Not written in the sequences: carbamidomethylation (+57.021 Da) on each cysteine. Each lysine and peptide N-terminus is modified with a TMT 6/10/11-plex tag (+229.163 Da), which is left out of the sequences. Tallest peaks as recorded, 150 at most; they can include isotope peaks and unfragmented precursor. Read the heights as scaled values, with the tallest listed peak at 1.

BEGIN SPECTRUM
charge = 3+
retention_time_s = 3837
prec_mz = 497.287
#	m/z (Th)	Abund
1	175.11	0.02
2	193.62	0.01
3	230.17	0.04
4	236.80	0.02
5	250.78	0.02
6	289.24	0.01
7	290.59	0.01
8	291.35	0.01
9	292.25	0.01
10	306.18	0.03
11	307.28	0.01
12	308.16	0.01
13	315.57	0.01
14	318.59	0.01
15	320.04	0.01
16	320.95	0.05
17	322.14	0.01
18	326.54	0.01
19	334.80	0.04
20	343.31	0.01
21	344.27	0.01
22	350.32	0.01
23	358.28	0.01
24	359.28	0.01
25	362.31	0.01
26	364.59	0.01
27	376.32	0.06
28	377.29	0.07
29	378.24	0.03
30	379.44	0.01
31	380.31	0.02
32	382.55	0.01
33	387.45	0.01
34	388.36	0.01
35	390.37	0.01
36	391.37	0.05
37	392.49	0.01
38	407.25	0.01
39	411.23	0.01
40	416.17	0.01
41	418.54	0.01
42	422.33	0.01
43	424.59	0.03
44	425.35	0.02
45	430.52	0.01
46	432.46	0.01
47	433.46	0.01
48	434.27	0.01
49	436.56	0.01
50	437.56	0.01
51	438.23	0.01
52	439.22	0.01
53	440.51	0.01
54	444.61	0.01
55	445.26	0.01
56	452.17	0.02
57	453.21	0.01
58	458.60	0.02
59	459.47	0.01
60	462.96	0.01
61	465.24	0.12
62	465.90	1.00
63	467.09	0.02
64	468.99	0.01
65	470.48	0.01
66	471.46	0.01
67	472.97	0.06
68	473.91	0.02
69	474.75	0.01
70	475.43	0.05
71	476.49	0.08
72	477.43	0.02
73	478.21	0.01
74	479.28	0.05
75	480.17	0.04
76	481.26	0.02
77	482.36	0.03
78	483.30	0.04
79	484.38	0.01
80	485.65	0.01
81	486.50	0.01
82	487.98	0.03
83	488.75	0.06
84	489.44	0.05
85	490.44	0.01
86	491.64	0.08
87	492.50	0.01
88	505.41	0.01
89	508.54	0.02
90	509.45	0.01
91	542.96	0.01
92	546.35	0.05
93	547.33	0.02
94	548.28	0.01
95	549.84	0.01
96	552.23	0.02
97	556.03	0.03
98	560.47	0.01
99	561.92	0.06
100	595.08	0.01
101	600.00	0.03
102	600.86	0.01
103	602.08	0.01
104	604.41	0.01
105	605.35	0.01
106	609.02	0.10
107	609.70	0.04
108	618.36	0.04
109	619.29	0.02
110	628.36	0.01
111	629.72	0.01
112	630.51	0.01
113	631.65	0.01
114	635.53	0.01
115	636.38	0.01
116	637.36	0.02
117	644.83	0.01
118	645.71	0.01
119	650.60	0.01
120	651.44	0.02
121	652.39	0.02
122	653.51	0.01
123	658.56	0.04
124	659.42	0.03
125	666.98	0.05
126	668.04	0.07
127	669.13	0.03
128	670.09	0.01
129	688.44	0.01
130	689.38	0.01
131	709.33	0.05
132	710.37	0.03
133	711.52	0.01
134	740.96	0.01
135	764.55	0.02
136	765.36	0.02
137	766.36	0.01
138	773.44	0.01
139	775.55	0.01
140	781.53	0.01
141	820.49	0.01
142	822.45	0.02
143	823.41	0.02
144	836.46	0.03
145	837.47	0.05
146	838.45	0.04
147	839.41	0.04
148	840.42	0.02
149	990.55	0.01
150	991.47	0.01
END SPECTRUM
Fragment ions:
175.11,y_1 +R
546.35,y_5
709.33,y_6 +Y
822.45,y_7 +L
391.37,b_5^2
472.97,b_6^2 +Y
609.02,b_9^2 +ASN
658.56,b_10^2 +V
482.36,b_2-18
483.30,b_2-17
484.38,b_2-17 M+1
Potential peptides:
  RNPALYASNVR: very high, 99%
Mods: only the fixed ones
Calculated mass: 1488.8364 Da
Backbone bonds with an ion: 5 of 10
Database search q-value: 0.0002
Precursor neutral mass: 1488.839 Da
Order not fixed by the main ion series: R1-A4, A7-N9

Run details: The sample derives from Homo sapiens. Experimental condition: strain: OCI-AML3; material: cells. The sample was digested using trypsin. MS2 fragmentation method: CID. Fragment m/z values are accurate only to about 0.5.